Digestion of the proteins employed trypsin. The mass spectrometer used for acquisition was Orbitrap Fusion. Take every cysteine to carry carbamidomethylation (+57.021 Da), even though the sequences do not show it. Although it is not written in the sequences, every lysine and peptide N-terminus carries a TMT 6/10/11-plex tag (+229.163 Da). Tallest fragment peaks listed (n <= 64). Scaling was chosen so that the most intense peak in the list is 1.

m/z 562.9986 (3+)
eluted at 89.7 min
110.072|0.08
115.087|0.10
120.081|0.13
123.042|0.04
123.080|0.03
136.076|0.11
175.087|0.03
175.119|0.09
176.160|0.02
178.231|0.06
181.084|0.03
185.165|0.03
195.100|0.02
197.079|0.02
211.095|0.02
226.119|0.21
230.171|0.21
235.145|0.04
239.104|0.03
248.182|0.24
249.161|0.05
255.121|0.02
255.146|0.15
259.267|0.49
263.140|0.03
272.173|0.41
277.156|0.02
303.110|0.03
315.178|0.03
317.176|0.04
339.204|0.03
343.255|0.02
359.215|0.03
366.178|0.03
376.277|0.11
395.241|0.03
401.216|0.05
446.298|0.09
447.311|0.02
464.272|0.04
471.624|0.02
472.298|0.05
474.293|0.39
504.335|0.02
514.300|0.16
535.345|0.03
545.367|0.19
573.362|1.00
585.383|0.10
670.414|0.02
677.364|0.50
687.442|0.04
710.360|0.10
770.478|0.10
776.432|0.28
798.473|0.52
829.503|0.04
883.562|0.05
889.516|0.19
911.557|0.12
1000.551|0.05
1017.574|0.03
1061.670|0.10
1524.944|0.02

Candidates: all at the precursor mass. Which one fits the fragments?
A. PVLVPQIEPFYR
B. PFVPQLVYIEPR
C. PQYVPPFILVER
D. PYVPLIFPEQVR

(B)
Matched fragment ions of the b and y series: 1 for A, 13 for B, 1 for C and 1 for D.

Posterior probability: 99%
Matched peaks: 175.119 [y1], 272.173 [y2], 401.216 [y3], 514.300 [y4], 677.364 [y5], 776.432 [y6], 889.516 [y7], 1017.574 [y8], 474.293 [b2], 573.362 [b3], 670.414 [b4], 798.473 [b5], 911.557 [b6], 255.146 [y2-NH3], 1000.551 [y8-NH3], 446.298 [a2], 545.367 [a3], 770.478 [a5], 883.562 [a6], 226.119 [PQ internal], 235.145 [VY-CO internal], 249.161 [YI-CO internal], 263.140 [VY internal], 277.156 [YI internal], 339.204 [PQL internal], 120.081 [immonium F], 136.076 [immonium Y], 230.171 [whole tag]